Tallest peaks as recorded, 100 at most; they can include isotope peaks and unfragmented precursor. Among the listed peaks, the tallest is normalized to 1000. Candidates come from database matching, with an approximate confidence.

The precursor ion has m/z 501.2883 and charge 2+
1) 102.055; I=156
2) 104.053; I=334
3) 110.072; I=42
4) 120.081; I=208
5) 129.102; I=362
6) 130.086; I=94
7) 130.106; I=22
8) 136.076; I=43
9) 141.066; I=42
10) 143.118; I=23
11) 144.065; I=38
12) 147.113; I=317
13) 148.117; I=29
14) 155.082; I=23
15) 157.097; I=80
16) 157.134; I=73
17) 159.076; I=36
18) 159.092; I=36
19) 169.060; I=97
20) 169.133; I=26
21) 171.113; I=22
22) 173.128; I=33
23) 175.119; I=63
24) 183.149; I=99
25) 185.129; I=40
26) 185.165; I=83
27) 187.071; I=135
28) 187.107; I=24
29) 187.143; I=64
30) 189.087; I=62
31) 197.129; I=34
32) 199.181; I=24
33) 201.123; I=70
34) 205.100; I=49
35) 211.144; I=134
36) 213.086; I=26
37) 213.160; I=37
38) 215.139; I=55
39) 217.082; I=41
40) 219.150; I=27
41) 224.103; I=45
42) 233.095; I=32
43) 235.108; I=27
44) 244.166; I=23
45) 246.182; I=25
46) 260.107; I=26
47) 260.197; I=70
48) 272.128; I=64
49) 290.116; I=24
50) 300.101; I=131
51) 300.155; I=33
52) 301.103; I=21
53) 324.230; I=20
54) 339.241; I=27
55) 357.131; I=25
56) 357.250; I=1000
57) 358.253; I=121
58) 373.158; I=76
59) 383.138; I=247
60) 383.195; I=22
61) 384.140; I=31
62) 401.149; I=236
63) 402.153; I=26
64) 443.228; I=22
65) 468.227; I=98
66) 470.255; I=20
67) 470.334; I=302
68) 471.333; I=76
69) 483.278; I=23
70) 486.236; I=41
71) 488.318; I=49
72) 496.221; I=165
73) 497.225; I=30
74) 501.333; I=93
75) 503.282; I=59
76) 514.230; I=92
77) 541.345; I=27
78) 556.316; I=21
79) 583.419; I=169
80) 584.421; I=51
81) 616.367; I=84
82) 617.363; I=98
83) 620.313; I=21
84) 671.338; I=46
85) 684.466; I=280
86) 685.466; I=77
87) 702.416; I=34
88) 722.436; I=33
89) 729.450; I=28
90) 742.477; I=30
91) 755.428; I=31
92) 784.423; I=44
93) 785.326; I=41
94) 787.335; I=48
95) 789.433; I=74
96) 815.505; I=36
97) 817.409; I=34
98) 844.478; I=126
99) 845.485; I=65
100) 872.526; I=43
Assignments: y1 = 147.113, y2 = 260.197, y3 = 357.250, y4 = 470.334, y5 = 583.419, y6 = 684.466, y7 = 815.505, y8 = 872.526, b2 = 187.071, y1-H2O = 129.102, y1-NH3 = 130.086, y3-H2O = 339.241, b2-H2O = 169.060, b3-H2O = 300.101, b4-H2O = 401.149, b5-H2O = 514.230, a1 = 102.055, a2 = 159.076, a3 = 290.116, internal IP-CO = 183.149, internal TL-CO = 187.143, internal TL-H2O = 197.129, internal MT-CO = 205.100, internal IP = 211.144, internal TL = 215.139, internal MT = 233.095, internal LIP = 324.230, imm M = 104.053, y1-H2O isotope = 130.106, y1 isotope = 148.117, b3-H2O isotope = 301.103, y3 isotope = 358.253, b4-H2O isotope = 402.153, y4 isotope = 471.333, y5 isotope = 584.421, y6 isotope = 685.466
Rank 1: EGMTLIPLK [confident, 99%]
Modified residues: none
Calculated mass: 1000.5627 Da
Mass error: -0.7 ppm
Share of listed intensity explained: 59%
Bond coverage: 8 of 8
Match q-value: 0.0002
Measured neutral mass: 1000.562 Da
Residues the ladder does not order: none

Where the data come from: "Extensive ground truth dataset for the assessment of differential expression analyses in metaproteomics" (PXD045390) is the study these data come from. Protease: trypsin. How were the spectra acquired? On Orbitrap Exploris 480, using HCD.